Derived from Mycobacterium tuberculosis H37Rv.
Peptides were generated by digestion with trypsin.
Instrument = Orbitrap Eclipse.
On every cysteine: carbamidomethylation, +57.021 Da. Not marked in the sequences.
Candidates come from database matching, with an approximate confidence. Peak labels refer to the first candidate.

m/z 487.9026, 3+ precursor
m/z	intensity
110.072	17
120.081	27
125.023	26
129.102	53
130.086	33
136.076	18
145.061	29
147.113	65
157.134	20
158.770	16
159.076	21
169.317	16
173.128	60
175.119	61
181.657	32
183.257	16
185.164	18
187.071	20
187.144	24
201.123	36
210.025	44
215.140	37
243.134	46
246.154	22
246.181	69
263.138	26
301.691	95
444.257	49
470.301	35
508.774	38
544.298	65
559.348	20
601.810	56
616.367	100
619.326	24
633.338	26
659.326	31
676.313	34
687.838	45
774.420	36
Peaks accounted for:
ion	m/z
b2	145.06
y1	175.12
y5^2+	301.69
y8^2+	444.26
y9^2+	508.77
y10^2+	544.30
y11^2+	601.81
y12^2+	659.33
y13^2+	687.84
First choice: SGDDAEVADGLTRR [very strong, 99%]
Modifications: none; Elemental formula: C57H96N20O25; Monoisotopic mass: 1460.6855 Da; Mass error: +0.3 ppm; Protein match: DUF3263 domain-containing protein (Rv0430, P96276); Observed mass: 1460.686 Da; Residues the ladder does not order: V7-D9, G10-R13